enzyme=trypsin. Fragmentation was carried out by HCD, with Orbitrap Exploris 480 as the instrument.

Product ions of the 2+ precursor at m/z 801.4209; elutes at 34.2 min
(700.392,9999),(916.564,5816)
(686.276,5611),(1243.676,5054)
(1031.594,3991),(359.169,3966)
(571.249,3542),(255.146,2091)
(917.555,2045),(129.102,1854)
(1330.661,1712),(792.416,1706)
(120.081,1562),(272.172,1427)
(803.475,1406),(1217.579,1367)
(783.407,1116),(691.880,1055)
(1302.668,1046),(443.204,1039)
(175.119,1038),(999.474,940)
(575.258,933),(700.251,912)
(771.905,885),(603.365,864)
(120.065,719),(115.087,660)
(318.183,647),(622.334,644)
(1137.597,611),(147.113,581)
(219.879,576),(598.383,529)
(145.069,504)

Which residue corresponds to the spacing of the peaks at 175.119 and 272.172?
They sit 97.053 apart, and that matches proline (P) (residue mass 97.053).

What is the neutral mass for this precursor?
By the relation M = (m/z − 1.00728) × 2, M is 1600.827 Da.

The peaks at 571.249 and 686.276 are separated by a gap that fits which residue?
The spacing of 115.027 matches aspartate (D), whose residue mass is 115.027.

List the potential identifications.
SDRPDDLSLFALPR
Conf.: firm, 99%

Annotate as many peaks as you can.
700.39  y12(2+)
916.56  y8
686.28  b6
1243.68  y11
1031.59  y9
359.17  b3
571.25  b5
255.15  y2-NH3
1330.66  b12
792.42  precursor-H2O(2+)
120.08  imm F
272.17  y2
803.48  y7
1217.58  b11
691.88  y12-NH3(2+)
1302.67  a12
175.12  y1
999.47  b9
603.37  y5
622.33  y11(2+)

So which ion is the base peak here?
What appears at m/z 700.392 is y12(2+), namely the last 12 residues (RPDDLSLFALPR), charge 2+.

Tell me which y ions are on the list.
y1, y2, y5, y7, y8, y9, y11 and y12.

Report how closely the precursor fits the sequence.
Against the calculated m/z of 801.4177, the error is +3.9 ppm.